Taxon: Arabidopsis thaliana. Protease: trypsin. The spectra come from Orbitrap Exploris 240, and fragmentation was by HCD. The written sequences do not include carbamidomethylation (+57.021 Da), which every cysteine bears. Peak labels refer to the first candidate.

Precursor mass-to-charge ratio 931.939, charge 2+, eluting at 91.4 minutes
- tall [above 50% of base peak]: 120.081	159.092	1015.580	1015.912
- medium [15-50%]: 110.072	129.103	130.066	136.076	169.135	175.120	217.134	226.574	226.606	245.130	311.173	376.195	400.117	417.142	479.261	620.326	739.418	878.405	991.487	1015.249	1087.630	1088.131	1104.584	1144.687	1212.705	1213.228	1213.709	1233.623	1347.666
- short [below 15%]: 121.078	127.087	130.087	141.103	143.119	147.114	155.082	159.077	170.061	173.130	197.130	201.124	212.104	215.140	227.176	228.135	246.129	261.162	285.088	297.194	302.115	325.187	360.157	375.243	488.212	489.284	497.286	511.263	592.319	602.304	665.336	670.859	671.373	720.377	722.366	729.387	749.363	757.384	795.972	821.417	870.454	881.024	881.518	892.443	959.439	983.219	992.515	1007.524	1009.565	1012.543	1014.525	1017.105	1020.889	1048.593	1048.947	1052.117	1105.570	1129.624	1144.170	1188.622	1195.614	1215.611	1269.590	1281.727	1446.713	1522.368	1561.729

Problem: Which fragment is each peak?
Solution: 175.12: y1, 376.20: y3, 489.28: y4, 620.33: y5, 749.36: y6, 878.41: y7, 991.49: y8, 1104.58: y9, 1233.62: y10, 1347.67: y11, 1446.71: y12, 302.12: b2, 417.14: b3, 602.30: y5-H2O, 1215.61: y10-H2O, 665.34: y11-H2O++, 159.09: immonium W

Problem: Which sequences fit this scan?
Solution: WDDVNELLEEMLSNR (very strong, 99%)